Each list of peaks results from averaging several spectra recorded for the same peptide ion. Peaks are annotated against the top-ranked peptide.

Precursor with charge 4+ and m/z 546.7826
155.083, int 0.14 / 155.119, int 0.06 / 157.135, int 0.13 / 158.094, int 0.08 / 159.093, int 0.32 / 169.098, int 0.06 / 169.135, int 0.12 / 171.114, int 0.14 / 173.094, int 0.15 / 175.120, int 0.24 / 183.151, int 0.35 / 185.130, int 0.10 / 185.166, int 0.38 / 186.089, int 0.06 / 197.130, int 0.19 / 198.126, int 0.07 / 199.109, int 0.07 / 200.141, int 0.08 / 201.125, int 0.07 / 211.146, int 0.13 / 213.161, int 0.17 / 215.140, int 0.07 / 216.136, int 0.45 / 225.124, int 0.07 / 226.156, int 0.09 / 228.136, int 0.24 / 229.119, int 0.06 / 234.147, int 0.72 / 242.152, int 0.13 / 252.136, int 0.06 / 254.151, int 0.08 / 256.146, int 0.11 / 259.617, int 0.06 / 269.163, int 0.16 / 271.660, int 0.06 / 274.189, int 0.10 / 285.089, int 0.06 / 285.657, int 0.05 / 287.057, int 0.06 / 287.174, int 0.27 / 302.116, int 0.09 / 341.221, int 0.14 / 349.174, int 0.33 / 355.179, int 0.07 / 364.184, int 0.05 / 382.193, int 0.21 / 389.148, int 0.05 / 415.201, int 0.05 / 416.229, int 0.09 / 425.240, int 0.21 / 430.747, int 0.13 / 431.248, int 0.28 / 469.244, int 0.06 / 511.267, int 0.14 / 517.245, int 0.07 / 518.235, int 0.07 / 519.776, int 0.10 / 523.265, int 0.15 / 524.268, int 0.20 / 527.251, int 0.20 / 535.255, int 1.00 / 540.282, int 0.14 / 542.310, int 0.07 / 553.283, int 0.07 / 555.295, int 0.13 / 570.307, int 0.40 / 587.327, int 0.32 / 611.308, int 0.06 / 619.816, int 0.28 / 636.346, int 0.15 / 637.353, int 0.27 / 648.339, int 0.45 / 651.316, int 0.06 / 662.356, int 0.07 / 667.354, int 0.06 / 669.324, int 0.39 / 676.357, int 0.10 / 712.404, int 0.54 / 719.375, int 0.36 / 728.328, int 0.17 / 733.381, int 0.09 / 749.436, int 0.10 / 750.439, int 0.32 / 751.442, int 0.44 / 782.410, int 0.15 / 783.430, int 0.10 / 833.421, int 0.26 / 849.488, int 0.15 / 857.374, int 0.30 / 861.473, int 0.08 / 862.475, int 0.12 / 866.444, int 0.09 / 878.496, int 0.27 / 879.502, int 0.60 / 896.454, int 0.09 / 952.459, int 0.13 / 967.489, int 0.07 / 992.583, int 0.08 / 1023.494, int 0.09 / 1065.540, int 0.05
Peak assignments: y2 (234.147), y3 (349.174), y4 (535.255), y5 (648.339), y6 (719.375), y7 (833.421), b2 (216.136), b3 (287.174), b5 (570.307), b5²⁺ (285.657), b9²⁺ (519.776), b10²⁺ (555.295), b11²⁺ (619.816), b12²⁺ (676.357), b13²⁺ (733.381), y4-H2O (517.245), y4-NH3²⁺ (259.617), b2-H2O (198.126), b2-NH3 (199.109), b3-H2O (269.163), b5-NH3 (553.283), b9-NH3²⁺ (511.267), b11-NH3²⁺ (611.308), b17-NH3²⁺ (967.489), a5 (542.310), int. APW (355.179), int. WDS (389.148), int. LWD (415.201), int. PKNE (469.244), int. PKNEA (540.282), int. PKNEAE (669.324), Imm-W (159.093)
ID: SKAPWPKNEAELNALWDSK
Confidence in the match: 99%
Next best: nothing close
Mods: none
Elemental formula: C99H150N26O30
Calculated mass: 2183.1011 Da
Explained intensity: 40%
Protein: Tail-specific protease (prc, P23865)
Taxon: Escherichia coli

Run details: Sampled organism(s): Escherichia coli. Peptides were fragmented with HCD.